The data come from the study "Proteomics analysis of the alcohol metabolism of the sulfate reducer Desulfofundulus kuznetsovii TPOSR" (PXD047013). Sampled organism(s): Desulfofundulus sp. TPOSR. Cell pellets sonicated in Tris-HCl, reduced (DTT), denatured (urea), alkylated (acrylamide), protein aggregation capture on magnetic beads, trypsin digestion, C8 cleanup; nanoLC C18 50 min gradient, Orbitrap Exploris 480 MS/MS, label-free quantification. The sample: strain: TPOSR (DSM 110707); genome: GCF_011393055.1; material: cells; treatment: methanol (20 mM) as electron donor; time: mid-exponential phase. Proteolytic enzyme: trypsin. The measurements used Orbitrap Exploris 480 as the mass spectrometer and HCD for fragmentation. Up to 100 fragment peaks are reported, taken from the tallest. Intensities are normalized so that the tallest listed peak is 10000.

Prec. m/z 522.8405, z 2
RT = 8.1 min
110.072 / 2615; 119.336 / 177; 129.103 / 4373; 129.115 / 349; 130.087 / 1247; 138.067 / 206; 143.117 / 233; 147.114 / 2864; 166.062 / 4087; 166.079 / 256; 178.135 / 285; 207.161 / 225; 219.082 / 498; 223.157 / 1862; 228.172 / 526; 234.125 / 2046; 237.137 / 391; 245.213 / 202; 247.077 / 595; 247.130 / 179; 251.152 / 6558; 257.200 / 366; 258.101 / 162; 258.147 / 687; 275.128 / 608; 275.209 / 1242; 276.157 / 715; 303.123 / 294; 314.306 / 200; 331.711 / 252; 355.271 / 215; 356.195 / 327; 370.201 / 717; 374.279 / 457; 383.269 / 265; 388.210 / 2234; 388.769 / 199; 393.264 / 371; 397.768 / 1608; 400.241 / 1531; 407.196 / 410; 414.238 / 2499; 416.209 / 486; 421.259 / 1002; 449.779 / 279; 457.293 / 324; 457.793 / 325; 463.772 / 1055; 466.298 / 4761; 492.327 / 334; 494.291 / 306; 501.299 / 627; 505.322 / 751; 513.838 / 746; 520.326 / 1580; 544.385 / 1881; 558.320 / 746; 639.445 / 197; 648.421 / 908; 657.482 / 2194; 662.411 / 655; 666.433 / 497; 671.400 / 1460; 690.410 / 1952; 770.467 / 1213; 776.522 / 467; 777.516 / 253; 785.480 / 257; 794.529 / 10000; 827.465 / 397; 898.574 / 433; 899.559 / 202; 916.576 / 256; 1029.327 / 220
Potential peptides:
#1 IHHIGIVKK: 99%
Calculated monoisotopic mass: 1043.6604 Da; Explained intensity: 62%; Bonds covered: 8 of 8; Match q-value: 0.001; Protein match: Formate--tetrahydrofolate ligase (fhs, A0A1M6DXT7); Termini: one end was not made by the enzyme; Order taken from the database: none
Identified fragments:
m/z 147.114: y1
m/z 275.209: y2
m/z 374.279: y3
m/z 544.385: y5
m/z 794.529: y7
m/z 397.768: y7²⁺
m/z 466.298: y8²⁺
m/z 251.152: b2
m/z 388.210: b3
m/z 501.299: b4
m/z 558.320: b5
m/z 671.400: b6
m/z 770.467: b7
m/z 898.574: b8
m/z 129.103: y1-H2O
m/z 130.087: y1-NH3
m/z 257.200: y2-H2O
m/z 370.201: b3-H2O
m/z 223.157: a2
m/z 513.838: parent-H2O²⁺
m/z 228.172: internal-VK
m/z 247.130: internal-HH-CO
m/z 275.128: internal-HH
m/z 383.269: internal-IGIV
m/z 421.259: internal-HIGI
m/z 110.072: immonium H